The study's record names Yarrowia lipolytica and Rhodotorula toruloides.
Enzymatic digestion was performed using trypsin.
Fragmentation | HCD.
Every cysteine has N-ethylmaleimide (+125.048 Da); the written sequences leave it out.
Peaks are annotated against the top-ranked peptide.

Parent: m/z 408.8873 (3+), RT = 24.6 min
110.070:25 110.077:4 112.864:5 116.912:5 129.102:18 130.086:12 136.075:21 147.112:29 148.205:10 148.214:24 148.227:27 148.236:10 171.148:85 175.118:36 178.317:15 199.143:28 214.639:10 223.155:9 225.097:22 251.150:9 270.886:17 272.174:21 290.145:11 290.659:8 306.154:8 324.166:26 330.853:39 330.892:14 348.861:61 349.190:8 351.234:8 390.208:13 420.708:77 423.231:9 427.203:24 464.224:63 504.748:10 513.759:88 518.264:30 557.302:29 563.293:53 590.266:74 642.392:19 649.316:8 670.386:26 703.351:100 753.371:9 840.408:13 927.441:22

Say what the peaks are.
703.351 (y5); 513.759 (y8++); 171.148 (a2); 420.708 (y6++); 590.266 (y4); 464.224 (y7++); 563.293 (y9++); 175.118 (y1); 199.143 (b2); 324.166 (int. VSH); 110.070 (imm H); 427.203 (y3); 225.097 (int. SH); 927.441 (y7); 136.075 (imm Y); 840.408 (y6); 290.145 (y2); 504.748 (y8-H2O++); 423.231 (int. VVSH); 223.155 (int. HL-CO); 251.150 (int. HL); 306.154 (int. VSH-H2O)

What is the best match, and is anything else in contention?
VVVSHLYHDR - 0.99

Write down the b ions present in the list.
b2.